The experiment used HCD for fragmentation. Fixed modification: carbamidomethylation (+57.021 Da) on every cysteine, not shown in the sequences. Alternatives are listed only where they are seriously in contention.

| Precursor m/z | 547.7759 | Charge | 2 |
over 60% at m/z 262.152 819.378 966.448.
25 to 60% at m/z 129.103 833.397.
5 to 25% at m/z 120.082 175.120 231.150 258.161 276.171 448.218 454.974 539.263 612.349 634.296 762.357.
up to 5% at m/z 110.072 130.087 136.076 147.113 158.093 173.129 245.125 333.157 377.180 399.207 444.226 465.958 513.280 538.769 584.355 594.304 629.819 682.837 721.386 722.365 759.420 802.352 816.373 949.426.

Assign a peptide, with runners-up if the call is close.
KFGQWADSR 99%

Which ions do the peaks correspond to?
120.082 [immonium F] | 158.093 [y1-17] | 175.120 [y1] | 245.125 [y2-17] | 258.161 [b2-18] | 262.152 [y2] | 276.171 [b2] | 333.157 [FGQ internal] | 377.180 [y3] | 444.226 [b4-17] | 448.218 [y4] | 538.769 [precursor-18^2] | 539.263 [precursor-17^2] | 634.296 [y5] | 762.357 [y6] | 802.352 [y7-17] | 816.373 [b7-17] | 819.378 [y7] | 833.397 [b7] | 949.426 [y8-17] | 966.448 [y8]

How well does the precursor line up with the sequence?
The m/z calculates to 547.7725, so the error is +6.2 ppm.

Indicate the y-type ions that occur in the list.
y1, y2, y3, y4, y5, y6, y7 and y8.

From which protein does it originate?
Homer protein homolog 1 (HOMER1, Q86YM7), residues 73 to 81 (not unique: other genes encoding it, 2).

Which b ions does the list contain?
b2 and b7.